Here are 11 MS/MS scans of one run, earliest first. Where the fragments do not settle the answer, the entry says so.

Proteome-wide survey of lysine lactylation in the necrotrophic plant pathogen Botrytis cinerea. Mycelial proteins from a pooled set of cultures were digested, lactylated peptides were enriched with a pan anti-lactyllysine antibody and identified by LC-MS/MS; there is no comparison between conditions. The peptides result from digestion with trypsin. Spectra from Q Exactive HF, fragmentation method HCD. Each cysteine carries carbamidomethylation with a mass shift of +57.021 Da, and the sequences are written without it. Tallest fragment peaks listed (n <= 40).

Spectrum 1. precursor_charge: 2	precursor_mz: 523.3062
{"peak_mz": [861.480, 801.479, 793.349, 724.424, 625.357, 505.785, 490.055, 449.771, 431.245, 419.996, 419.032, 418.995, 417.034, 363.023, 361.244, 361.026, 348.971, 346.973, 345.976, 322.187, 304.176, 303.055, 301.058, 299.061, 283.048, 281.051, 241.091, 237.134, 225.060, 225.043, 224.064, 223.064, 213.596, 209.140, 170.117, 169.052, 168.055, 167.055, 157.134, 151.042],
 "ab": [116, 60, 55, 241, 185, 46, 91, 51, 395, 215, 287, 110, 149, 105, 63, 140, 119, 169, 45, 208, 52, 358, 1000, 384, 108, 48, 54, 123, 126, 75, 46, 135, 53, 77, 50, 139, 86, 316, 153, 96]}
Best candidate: AIHVYTK(hib)K - strong; alternatively AIHVYTKK(hib) - very weak
Identified fragments (best match):
* 157.134 = a2
* 304.176 = b3-H2O
* 322.187 = b3
* 361.244 = y2
* 431.245 = y6^2+
* 625.357 = y4
* 724.424 = y5
* 861.480 = y6

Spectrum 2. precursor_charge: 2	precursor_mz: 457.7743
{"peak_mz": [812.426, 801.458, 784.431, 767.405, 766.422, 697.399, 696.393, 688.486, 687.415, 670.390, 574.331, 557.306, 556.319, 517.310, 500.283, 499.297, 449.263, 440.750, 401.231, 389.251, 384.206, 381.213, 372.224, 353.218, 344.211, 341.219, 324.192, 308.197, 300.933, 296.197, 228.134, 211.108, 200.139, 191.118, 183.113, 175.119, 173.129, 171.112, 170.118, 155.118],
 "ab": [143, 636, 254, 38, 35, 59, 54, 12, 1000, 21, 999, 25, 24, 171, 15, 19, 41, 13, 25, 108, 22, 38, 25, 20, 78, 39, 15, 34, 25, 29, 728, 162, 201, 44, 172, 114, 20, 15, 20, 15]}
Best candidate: INLGQK(hib)R - strong
Identified fragments:
* 171.112 = internal LG
* 175.119 = y1
* 200.139 = a2
* 211.108 = b2-NH3
* 228.134 = b2
* 324.192 = b3-NH3
* 341.219 = b3
* 344.211 = y5^2+
* 372.224 = y2-NH3
* 381.213 = b4-NH3
* 389.251 = y2
* 401.231 = y6^2+
* 449.263 = precursor-NH3^2+
* 499.297 = y3-H2O
* 500.283 = y3-NH3
* 517.310 = y3
* 556.319 = y4-H2O
* 557.306 = y4-NH3
* 574.331 = y4
* 670.390 = y5-NH3
* 687.415 = y5
* 784.431 = y6-NH3
* 801.458 = y6

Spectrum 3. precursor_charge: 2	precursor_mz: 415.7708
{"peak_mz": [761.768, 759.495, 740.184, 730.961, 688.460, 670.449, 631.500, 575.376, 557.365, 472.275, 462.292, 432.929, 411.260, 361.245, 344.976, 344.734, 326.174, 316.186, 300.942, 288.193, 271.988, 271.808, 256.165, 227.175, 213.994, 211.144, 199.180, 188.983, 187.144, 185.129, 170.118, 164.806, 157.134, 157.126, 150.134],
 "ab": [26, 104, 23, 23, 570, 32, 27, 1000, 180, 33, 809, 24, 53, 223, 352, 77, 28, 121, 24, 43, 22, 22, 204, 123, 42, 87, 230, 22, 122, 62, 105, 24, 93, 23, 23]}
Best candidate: AAILTK(hib)K - weak; alternatively AAILTKK(hib) - very weak; alternatively AALLTK(hib)K - very weak
Identified fragments (best match):
* 157.134 = internal AI-CO
* 185.129 = internal AI
* 199.180 = internal IL-CO
* 227.175 = internal IL
* 256.165 = b3
* 288.193 = y4^2+
* 316.186 = internal TK(hib)
* 344.734 = y5^2+
* 361.245 = y2
* 462.292 = y3
* 557.365 = y4-H2O
* 575.376 = y4
* 670.449 = y5-H2O
* 688.460 = y5
* 759.495 = y6

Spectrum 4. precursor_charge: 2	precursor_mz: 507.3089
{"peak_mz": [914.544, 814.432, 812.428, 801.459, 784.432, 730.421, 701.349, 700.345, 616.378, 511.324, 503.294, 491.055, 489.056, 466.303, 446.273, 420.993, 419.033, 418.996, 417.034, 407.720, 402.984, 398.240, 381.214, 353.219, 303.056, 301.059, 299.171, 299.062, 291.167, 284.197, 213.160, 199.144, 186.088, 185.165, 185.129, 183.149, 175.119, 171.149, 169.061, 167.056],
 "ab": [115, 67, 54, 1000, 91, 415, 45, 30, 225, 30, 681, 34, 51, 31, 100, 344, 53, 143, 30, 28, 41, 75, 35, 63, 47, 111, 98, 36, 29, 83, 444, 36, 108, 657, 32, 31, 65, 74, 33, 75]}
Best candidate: VLANLGGK(hib)R - strong
Identified fragments:
* 175.119 = y1
* 185.129 = internal LA
* 185.165 = a2
* 186.088 = internal AN
* 213.160 = b2
* 284.197 = b3
* 299.171 = internal LAN
* 381.214 = b4-NH3
* 398.240 = b4
* 446.273 = y3
* 503.294 = y4
* 511.324 = b5
* 616.378 = y5
* 730.421 = y6
* 784.432 = y7-NH3
* 801.459 = y7
* 914.544 = y8

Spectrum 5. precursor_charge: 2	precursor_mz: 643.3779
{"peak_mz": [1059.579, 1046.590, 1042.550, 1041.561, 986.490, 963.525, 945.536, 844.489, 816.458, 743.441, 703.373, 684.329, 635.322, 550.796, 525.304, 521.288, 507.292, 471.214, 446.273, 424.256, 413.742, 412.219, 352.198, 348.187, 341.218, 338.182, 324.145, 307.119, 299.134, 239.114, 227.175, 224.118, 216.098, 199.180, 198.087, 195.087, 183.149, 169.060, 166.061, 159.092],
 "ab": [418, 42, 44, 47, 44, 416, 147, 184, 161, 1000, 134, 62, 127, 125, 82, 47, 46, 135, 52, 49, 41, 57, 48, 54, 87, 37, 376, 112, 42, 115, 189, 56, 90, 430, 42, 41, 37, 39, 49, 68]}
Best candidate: IINTTPSLGK(hib)R - strong
Identified fragments:
* 198.087 = internal NT-H2O
* 199.180 = a2
* 216.098 = internal NT
* 227.175 = b2
* 341.218 = b3
* 413.742 = y7-H2O^2+
* 424.256 = b4-H2O
* 446.273 = y3
* 521.288 = y9-H2O^2+
* 525.304 = b5-H2O
* 743.441 = y6
* 844.489 = y7
* 945.536 = y8
* 1041.561 = y9-H2O
* 1042.550 = y9-NH3
* 1059.579 = y9

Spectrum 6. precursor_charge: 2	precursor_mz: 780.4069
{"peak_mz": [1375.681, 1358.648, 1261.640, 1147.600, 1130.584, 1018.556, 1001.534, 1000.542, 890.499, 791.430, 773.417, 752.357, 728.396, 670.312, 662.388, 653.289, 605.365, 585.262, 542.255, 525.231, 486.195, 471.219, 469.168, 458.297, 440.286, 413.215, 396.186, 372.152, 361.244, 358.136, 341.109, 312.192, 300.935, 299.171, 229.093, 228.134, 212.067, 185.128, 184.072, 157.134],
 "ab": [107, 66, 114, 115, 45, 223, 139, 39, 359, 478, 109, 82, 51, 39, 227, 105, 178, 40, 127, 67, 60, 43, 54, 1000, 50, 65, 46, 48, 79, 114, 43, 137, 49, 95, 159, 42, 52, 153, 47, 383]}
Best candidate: AINNEQVEGFPK(hib)K - strong
Identified fragments:
* 157.134 = a2
* 185.128 = b2
* 228.134 = internal IN
* 229.093 = internal NN
* 299.171 = b3
* 312.192 = internal PK(hib)
* 358.136 = internal NNE
* 361.244 = y2
* 372.152 = internal NEQ
* 396.186 = b4-NH3
* 413.215 = b4
* 440.286 = y3-H2O
* 458.297 = y3
* 471.219 = internal INNE
* 486.195 = internal NNEQ
* 525.231 = b5-NH3
* 542.255 = b5
* 605.365 = y4
* 653.289 = b6-NH3
* 662.388 = y5
* 670.312 = b6
* 752.357 = b7-NH3
* 773.417 = y6-H2O
* 791.430 = y6
* 890.499 = y7
* 1000.542 = y8-H2O
* 1001.534 = y8-NH3
* 1018.556 = y8
* 1147.600 = y9
* 1261.640 = y10
* 1358.648 = y11-NH3
* 1375.681 = y11

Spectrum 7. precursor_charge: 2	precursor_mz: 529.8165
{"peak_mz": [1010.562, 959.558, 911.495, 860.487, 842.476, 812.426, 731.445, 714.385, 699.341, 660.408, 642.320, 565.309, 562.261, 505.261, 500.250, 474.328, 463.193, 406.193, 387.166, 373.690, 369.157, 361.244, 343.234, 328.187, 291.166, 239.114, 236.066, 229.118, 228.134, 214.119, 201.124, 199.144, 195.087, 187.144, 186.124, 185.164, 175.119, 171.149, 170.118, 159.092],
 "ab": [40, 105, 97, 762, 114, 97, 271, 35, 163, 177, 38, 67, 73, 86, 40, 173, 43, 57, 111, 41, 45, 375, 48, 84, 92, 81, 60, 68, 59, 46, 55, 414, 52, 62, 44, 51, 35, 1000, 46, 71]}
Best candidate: VVEAWIK(hib)K - strong
Identified fragments:
* 159.092 = immonium W
* 171.149 = a2
* 199.144 = b2
* 201.124 = internal VE-CO
* 229.118 = internal VE
* 328.187 = b3
* 343.234 = y2-H2O
* 361.244 = y2
* 369.157 = internal EAW-H2O
* 387.166 = internal EAW
* 474.328 = y3
* 500.250 = internal EAWI
* 660.408 = y4
* 731.445 = y5
* 842.476 = y6-H2O
* 860.487 = y6
* 959.558 = y7

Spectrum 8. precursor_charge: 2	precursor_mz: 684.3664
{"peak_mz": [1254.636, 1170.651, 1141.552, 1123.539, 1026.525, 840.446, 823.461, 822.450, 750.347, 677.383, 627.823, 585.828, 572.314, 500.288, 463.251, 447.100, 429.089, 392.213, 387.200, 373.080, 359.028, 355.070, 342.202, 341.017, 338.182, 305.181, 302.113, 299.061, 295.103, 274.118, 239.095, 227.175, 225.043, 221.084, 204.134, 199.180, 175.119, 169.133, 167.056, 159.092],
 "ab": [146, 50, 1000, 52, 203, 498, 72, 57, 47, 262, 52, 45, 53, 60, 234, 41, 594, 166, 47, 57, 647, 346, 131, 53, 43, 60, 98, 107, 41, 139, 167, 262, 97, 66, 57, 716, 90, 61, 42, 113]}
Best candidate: ILDWYK(hib)ASTGK - strong
Identified fragments:
* 159.092 = immonium W
* 199.180 = a2
* 204.134 = y2
* 227.175 = b2
* 274.118 = internal DW-CO
* 302.113 = internal DW
* 305.181 = y3
* 342.202 = b3
* 392.213 = y4
* 463.251 = y5
* 627.823 = y10^2+
* 677.383 = y6
* 840.446 = y7
* 1026.525 = y8
* 1123.539 = y9-H2O
* 1141.552 = y9
* 1254.636 = y10

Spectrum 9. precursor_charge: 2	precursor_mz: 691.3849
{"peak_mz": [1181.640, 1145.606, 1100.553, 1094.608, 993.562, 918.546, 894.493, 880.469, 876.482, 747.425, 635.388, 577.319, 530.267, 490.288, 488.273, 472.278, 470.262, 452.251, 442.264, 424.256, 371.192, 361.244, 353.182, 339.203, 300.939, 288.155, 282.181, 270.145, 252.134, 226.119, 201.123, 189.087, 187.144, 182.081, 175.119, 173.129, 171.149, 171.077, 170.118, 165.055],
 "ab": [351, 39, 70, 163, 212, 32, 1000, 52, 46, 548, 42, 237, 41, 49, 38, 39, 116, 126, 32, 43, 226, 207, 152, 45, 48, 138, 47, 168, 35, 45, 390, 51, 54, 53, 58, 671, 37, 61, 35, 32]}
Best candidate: SLSTVFGLSEK(hib)K - moderate; alternatively SLSTVFGLSEKK(hib) - very weak
Identified fragments (best match):
* 171.077 = internal ST-H2O
* 173.129 = a2
* 189.087 = internal ST
* 201.123 = b2
* 270.145 = b3-H2O
* 288.155 = b3
* 361.244 = y2
* 371.192 = b4-H2O
* 470.262 = b5-H2O
* 472.278 = y3-H2O
* 488.273 = b5
* 490.288 = y3
* 577.319 = y4
* 747.425 = y6
* 876.482 = y7-H2O
* 894.493 = y7
* 993.562 = y8
* 1094.608 = y9
* 1181.640 = y10

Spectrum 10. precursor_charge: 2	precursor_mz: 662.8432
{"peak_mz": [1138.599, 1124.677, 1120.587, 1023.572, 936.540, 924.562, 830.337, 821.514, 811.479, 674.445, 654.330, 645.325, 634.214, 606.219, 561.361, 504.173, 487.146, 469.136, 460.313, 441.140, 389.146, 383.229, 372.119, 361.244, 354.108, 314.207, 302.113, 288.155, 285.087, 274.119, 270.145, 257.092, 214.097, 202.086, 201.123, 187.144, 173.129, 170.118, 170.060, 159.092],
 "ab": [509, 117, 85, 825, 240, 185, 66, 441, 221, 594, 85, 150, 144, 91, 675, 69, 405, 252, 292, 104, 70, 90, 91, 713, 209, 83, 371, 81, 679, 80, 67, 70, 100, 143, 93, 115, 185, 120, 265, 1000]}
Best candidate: WDSDFLTVKK(hib) - moderate; alternatively WDSDFLTVK(hib)K - very weak
Identified fragments (best match):
* 159.092 = immonium W
* 173.129 = internal TV-CO
* 201.123 = internal TV
* 274.119 = a2
* 302.113 = b2
* 314.207 = internal LTV
* 361.244 = y2
* 389.146 = b3
* 460.313 = y3
* 504.173 = b4
* 561.361 = y4
* 654.330 = precursor-NH3^2+
* 674.445 = y5
* 821.514 = y6
* 936.540 = y7
* 1023.572 = y8
* 1120.587 = y9-H2O
* 1138.599 = y9

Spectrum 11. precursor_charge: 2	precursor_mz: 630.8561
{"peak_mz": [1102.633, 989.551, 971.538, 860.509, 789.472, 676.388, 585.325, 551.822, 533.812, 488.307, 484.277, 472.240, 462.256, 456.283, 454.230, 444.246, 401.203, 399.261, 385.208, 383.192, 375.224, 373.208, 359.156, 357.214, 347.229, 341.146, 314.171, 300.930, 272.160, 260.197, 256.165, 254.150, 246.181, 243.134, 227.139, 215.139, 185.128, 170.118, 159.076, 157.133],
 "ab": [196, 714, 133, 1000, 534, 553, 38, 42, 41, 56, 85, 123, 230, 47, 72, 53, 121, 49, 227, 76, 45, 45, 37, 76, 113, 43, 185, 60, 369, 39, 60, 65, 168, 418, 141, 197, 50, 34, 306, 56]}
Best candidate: SALEAIK(hib)DSIK - strong
Identified fragments:
* 157.133 = internal AL-CO
* 159.076 = b2
* 185.128 = internal AL
* 215.139 = internal LE-CO
* 243.134 = internal LE
* 254.150 = b3-H2O
* 260.197 = y2
* 272.160 = b3
* 314.171 = internal ALE
* 347.229 = y3
* 373.208 = a4
* 383.192 = b4-H2O
* 385.208 = internal ALEA
* 399.261 = internal AIK(hib)
* 401.203 = b4
* 444.246 = y4-H2O
* 454.230 = b5-H2O
* 462.256 = y4
* 472.240 = b5
* 551.822 = y9^2+
* 585.325 = b6
* 676.388 = y5
* 789.472 = y6
* 860.509 = y7
* 971.538 = y8-H2O
* 989.551 = y8
* 1102.633 = y9